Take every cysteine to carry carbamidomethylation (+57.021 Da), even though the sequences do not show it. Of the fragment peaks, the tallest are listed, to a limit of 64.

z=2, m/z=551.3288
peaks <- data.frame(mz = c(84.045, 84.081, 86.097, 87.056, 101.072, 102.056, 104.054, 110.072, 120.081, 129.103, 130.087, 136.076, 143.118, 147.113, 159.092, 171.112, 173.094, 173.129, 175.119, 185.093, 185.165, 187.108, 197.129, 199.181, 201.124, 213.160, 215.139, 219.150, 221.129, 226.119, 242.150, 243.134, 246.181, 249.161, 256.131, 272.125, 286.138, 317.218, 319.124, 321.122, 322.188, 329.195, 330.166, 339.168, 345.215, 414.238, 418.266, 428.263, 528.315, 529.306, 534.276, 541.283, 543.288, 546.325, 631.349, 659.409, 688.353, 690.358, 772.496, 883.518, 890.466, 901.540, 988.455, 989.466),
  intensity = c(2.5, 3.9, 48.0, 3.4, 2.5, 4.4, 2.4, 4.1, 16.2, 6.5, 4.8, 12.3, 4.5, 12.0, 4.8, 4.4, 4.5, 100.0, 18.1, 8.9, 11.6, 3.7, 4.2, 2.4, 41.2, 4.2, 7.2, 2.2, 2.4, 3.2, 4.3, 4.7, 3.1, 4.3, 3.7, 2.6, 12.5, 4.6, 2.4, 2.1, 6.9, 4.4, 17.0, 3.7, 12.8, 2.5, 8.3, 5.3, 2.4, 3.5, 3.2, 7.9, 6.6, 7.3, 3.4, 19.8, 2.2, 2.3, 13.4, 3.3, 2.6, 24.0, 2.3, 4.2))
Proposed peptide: SLEILQTAVK
Match probability: 99%
Chemical formula: C49H88N12O16 | Calculated monoisotopic mass: 1100.6441 Da | Share of listed intensity explained: 64% | Cleavages seen: 8 of 9 | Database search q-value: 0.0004 | Source protein: 5-methyltetrahydropteroyltriglutamate--homocysteine S-methyltransferase (SMACR_05345, A0A8S8ZWH3) | Residues: 309-318 | Protein's organism: Sordaria macrospora | Measured neutral mass: 1100.643 Da | Order not shown by the fragments: S1-L2
Fragment matches: y1+ at 147.113 | y2+ at 246.181 | y3+ at 317.218 | y4+ at 418.266 | y5+ at 546.325 | y6+ at 659.409 | y7+ at 772.496 | y8+ at 901.540 | b2+ at 201.124 | b3+ at 330.166 | y1-H2O+ at 129.103 | y1-NH3+ at 130.087 | y5-H2O+ at 528.315 | y8-H2O+ at 883.518 | a2+ at 173.129 | internal-AV-CO at 143.118 | internal-AV at 171.112 | internal-TA at 173.094 | internal-LE-CO at 215.139 | internal-LQ at 242.150 | internal-LE at 243.134 | internal-LQTA at 414.238 | immonium E-H2O at 84.045 | immonium K-NH3 at 84.081 | immonium L/I at 86.097 | immonium Q at 101.072 | immonium E at 102.056

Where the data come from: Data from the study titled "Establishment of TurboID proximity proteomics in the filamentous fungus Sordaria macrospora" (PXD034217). Sample from Sordaria macrospora. Recorded for this sample: material: mycelium; medium: Sordaria Westergaard's medium with 50 nM biotin and 40 mg/L arginine; time: 4 days growth; treatment: biotin boost 10 µM, 30 min; extract: biotin affinity purification (Strep-Tactin). The protein sample was treated with trypsin for digestion. MS used: Q Exactive HF. Note that fragments of known charge are reported as if singly charged.